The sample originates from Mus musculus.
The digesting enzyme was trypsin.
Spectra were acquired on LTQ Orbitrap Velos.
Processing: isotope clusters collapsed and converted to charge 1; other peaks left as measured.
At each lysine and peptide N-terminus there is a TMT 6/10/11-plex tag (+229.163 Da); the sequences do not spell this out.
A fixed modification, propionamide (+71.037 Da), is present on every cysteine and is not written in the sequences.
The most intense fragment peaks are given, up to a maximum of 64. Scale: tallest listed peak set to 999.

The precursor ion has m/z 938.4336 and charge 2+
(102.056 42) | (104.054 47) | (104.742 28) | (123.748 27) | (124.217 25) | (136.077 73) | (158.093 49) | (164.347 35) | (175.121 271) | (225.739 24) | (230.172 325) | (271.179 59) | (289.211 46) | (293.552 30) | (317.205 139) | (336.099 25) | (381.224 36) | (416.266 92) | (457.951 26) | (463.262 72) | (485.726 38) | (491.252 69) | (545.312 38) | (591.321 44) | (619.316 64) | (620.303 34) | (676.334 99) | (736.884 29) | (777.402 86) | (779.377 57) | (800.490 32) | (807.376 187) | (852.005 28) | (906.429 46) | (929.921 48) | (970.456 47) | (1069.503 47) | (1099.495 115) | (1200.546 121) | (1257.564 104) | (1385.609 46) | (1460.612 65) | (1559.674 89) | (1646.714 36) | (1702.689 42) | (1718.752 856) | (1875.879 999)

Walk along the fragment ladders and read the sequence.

Neutral mass 1874.853 Da (precursor m/z 938.4336, 2+).

Series: y; read from: C-terminus; start: water plus a proton (19.018):
y1 175.121: +156.103 = R
y3 416.266: +241.145 = a gap that could be L/I + Q
y4 545.312: +129.046 = E
y6 777.402: +232.090 = a gap that could be M + T
y7 906.429: +129.027 = E
y8 1069.503: +163.074 = Y
y10 1257.564: +188.061 = a gap that could be G + M, or S + T
y11 1385.609: +128.045 = Q
y12 1559.674: +174.065 = C(+71.04)
Interval from the last y ion to the full peptide (MH+): 316.19 = S with the terminal +229.16

b ladder (N-terminus first), start = proton (1.007):
b1 317.205: +316.198 = S with the terminal +229.16
b2 491.252: +174.047 = C(+71.04)
b3 619.316: +128.064 = Q
b4 676.334: +57.018 = G
b5 807.376: +131.042 = M
b6 970.456: +163.080 = Y
b7 1099.495: +129.039 = E
b8 1200.546: +101.051 = T
b10 1460.612: +260.066 = a gap that could be E + M
Step from the final b ion to the whole peptide (MH+ - H2O): 397.24 = an unassigned stretch

Across the two ladders, b 1200.546 to the complement of y 545.312: 131.01 = M

What the steps support is SCQGMYETME[gap 241.145]R; they leave the rest open.

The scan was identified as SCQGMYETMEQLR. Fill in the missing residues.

241.145 Da is QL, whose residues add up to 241.143.
Whole peptide: calculated 1874.853 Da, measured 1874.853.

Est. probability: 0.99
Interpreted peaks:
175.12,y1
416.27,y3
545.31,y4
777.40,y6
906.43,y7
1069.50,y8
1257.56,y10
1385.61,y11
1559.67,y12
317.21,b1
491.25,b2
619.32,b3
676.33,b4
807.38,b5
970.46,b6
1099.50,b7
1200.55,b8
1460.61,b10
158.09,y1-NH3
271.18,y2-NH3
289.21,a1
463.26,a2
591.32,a3
779.38,a5
929.92,precursor-NH3^2+
1875.88,precursor
102.06,imm. E
104.05,imm. M
136.08,imm. Y
230.17,whole tag